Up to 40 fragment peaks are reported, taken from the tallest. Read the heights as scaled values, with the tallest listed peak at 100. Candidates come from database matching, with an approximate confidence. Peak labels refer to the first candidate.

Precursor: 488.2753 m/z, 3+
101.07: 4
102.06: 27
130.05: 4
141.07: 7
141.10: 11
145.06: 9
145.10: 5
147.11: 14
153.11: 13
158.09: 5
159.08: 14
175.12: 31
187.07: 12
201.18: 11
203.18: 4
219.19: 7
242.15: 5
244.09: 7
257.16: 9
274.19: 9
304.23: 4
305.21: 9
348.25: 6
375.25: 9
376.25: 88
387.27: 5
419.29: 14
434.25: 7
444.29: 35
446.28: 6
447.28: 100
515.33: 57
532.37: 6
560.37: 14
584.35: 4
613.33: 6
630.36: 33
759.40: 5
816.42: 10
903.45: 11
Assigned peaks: 175.12 y1, 274.19 y2, 387.27 y3, 444.29 y4, 515.33 y5, 630.36 y6, 759.40 y7, 816.42 y8, 903.45 y9, 376.25 b1, 447.28 b2, 560.37 b3, 158.09 y1-17, 257.16 y2-17, 613.33 y6-17, 348.25 a1, 532.37 a3, 145.06 internal SG, 159.08 internal GE-28, 187.07 internal GE, 242.15 internal AGL, 244.09 internal N[Deamidated]AG, 102.06 immonium E
Candidates, best first:
1. [iTRAQ8plex]-AAISGEN[Deamidated]AGLVR, 99%
Modifications: an iTRAQ 8-plex tag on the N-terminus and deamidation on N7 | Elemental formula: C55[13C]7H107N18[15N]O21 | Calculated monoisotopic mass: 1461.8094 Da | Precursor mass error: -3.6 ppm | Explained intensity: 80% | Cleavages seen: 11 of 11 | Measured neutral mass: 1461.804 Da

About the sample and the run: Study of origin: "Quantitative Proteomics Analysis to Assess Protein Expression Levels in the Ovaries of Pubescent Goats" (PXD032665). Organism(s): Capra hircus. Sample details: strain: Anhui white goat; material: ovary; itraq mix: prepubertal and pubertal ovaries. The sample was digested using trypsin. What were the spectra measured on? Q Exactive HF.